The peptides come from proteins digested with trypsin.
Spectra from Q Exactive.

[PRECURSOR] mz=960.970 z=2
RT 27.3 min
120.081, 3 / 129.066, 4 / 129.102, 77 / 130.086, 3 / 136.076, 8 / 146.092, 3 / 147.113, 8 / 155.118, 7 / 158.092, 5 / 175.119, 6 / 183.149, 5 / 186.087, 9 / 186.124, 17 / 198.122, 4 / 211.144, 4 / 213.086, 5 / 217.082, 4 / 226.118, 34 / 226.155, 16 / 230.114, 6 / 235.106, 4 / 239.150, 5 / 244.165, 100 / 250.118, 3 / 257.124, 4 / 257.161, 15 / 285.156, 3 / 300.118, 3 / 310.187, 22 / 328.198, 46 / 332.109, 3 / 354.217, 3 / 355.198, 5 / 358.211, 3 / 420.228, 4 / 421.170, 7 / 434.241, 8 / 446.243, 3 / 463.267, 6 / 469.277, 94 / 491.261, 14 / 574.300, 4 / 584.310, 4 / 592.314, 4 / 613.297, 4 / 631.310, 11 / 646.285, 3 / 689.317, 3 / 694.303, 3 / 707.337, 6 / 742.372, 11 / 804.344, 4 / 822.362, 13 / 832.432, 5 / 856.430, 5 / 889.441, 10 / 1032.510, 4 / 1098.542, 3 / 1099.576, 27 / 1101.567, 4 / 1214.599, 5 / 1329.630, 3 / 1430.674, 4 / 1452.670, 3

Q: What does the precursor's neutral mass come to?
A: 1919.925 Da, which is the difference m/z − 1.00728 multiplied by 2.

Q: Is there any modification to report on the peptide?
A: Nope.

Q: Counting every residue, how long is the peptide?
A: 18 residues.

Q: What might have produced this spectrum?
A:
* AGKAYTDDPIFGTDPQPK - almost certain, 99%

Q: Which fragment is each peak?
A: 120.081: F immonium, 129.066: b2, 129.102: y1-H2O, 130.086: y1-NH3, 136.076: Y immonium, 147.113: y1, 183.149: int(PI-CO), 186.124: int(GK), 198.122: int(PQ-CO), 211.144: int(PI), 213.086: int(DP), 217.082: int(TD), 226.118: int(PQ), 226.155: y2-H2O, 235.106: int(AY), 239.150: b3-H2O, 244.165: y2, 257.161: b3, 310.187: b4-H2O, 328.198: b4, 332.109: int(TDD), 355.198: y3-NH3, 358.211: int(PIF), 421.170: int(FGTD), 463.267: a5, 469.277: y4, 491.261: b5, 574.300: b6-H2O, 584.310: y5, 592.314: b6, 631.310: int(PIFGTD), 689.317: b7-H2O, 707.337: b7, 742.372: y7, 804.344: b8-H2O, 822.362: b8, 889.441: y8, 1032.510: b10, 1099.576: y10, 1214.599: y11, 1329.630: y12, 1430.674: y13, 1452.670: b14